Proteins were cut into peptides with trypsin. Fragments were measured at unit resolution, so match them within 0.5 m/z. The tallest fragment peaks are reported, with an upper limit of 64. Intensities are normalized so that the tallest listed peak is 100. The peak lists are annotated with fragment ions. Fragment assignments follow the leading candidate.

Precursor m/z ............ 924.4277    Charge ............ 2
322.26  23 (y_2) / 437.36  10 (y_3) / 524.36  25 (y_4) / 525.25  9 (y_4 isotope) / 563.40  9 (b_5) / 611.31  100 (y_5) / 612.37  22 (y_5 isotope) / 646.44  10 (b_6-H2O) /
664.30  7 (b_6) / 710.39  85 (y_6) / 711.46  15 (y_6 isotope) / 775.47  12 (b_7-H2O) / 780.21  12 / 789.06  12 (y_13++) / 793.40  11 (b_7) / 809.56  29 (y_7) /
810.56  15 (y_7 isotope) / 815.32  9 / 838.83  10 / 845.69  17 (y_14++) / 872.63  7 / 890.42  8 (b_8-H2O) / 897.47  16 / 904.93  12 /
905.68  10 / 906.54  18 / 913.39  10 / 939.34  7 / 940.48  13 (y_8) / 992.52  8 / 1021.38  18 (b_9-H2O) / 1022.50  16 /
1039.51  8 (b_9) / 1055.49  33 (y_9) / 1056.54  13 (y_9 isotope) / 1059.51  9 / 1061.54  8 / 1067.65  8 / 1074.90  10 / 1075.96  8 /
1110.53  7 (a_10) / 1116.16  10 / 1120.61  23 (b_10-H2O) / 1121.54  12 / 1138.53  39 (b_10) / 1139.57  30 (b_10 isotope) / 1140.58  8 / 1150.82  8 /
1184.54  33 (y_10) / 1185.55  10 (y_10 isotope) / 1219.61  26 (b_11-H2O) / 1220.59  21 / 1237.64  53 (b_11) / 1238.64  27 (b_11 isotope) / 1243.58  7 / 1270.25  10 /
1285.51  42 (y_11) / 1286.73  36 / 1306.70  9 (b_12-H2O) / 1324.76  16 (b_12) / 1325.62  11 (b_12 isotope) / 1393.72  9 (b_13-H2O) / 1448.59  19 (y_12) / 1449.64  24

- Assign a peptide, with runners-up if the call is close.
  1. GTLQYTEDMVVSSDFR (confidence 0.99)

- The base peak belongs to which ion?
  You are looking at y_5 at m/z 611.31, which corresponds to the last 5 residues (SSDFR), charge 1+.

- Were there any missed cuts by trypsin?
  None.